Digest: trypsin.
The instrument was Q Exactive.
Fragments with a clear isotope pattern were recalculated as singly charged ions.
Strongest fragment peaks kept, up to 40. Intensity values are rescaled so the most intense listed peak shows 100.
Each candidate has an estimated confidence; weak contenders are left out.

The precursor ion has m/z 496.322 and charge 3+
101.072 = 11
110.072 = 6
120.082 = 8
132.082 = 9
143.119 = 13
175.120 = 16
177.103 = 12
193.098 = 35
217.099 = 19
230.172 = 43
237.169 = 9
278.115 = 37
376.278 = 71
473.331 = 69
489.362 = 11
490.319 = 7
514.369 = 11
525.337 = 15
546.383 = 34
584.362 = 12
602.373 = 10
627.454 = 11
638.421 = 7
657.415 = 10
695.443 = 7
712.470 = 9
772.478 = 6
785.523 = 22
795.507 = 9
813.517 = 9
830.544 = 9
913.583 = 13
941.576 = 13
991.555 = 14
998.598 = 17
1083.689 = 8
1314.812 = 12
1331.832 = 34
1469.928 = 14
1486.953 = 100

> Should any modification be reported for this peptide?
Yes. On the peptide: a TMT 6/10/11-plex tag on the N-terminus and a TMT 6/10/11-plex tag on K10.

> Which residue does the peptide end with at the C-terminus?
Residue: lysine (K).

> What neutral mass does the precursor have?
First m/z − 1.00728, then × 3: 1485.944 Da.

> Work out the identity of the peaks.
101.072 = imm Q, 230.172 = intact tag, 376.278 = y1, 489.362 = y2, 490.319 = p-H2O(3+), 514.369 = a3, 525.337 = b3-NH3, 546.383 = y3, 638.421 = b4-NH3, 657.415 = y4-NH3, 695.443 = b5-NH3, 712.470 = b5, 785.523 = a6, 795.507 = b6-H2O, 813.517 = b6, 913.583 = a7, 941.576 = b7, 998.598 = b8, 1486.953 = p

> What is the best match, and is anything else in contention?
* (tmt)-RGVLGTQGIK(tmt): very strong

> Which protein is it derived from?
Glutathione peroxidase (H16_A3102, Q0K744), residues 115 to 124.

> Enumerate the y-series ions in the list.
y1, y2 and y3.

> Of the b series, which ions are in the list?
b5, b6, b7 and b8.

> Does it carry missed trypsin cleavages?
The chain stayed uncut after R1, which makes 1.